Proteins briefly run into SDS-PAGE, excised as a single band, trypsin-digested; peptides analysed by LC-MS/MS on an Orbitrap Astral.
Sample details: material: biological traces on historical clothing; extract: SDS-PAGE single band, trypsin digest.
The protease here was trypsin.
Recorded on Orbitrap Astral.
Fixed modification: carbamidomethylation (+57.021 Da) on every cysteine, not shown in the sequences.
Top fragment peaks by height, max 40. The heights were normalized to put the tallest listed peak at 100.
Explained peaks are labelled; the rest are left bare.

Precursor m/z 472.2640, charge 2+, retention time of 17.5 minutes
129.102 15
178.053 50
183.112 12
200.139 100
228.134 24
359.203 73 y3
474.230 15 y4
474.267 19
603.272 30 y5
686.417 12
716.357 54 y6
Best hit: KVLEDSPR
ID confidence: 0.99
Modifications: none; Precursor error: +0.0 ppm; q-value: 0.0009; Precursor neutral mass: 942.513 Da; Order not shown by the fragments: K1-V2, S6-R8